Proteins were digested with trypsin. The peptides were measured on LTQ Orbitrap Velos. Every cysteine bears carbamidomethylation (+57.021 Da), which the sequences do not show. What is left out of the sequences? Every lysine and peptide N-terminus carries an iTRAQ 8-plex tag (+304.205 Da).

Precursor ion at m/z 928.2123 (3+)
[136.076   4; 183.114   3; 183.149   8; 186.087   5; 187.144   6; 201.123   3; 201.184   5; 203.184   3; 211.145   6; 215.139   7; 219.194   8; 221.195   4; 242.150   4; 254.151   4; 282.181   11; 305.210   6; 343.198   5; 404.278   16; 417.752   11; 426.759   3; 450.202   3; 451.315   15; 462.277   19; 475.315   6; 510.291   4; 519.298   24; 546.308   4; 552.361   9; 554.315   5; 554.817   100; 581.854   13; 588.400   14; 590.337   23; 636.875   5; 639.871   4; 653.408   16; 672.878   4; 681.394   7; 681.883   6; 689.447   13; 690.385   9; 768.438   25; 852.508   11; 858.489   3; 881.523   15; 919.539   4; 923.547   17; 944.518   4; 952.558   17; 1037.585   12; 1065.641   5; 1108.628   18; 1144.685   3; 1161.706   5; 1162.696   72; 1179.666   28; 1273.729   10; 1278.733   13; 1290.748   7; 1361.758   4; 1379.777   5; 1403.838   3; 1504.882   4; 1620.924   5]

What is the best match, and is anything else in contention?
VALTYANAAVTLQPIAIDTTK (near certain)

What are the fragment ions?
[(1162.696, "y_8"), (1179.666, "b_9"), (768.438, "y_4"), (1108.628, "b_8"), (952.558, "y_6"), (923.547, "b_6"), (404.278, "b_1"), (653.408, "y_3"), (451.315, "y_1"), (881.523, "y_5"), (588.400, "b_3"), (1278.733, "b_10"), (689.447, "b_4"), (581.854, "y_8(2+)"), (1037.585, "b_7"), (282.181, "internal-PIA"), (852.508, "b_5"), (1273.729, "y_9-NH3"), (552.361, "y_2"), (183.149, "internal-PI-CO"), (1290.748, "y_9"), (215.139, "internal-LT"), (211.145, "internal-PI"), (475.315, "b_2"), (305.210, "whole tag"), (187.144, "internal-LT-CO"), (1620.924, "b_13"), (1065.641, "y_7"), (186.087, "internal-AN"), (1379.777, "b_11"), (636.875, "y_9-H2O(2+)"), (343.198, "internal-TLQ"), (510.291, "internal-PIAID"), (1361.758, "b_11-H2O"), (136.076, "imm(Y)"), (242.150, "internal-LQ"), (1504.882, "y_11"), (1403.838, "y_10"), (1144.685, "y_8-H2O"), (183.114, "internal-VT-H2O"), (201.123, "internal-VT")]

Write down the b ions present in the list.
b1, b2, b3, b4, b5, b6, b7, b8, b9, b10, b11 and b13.

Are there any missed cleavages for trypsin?
Zero.

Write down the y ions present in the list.
y1, y2, y3, y4, y5, y6, y7, y8, y9, y10 and y11.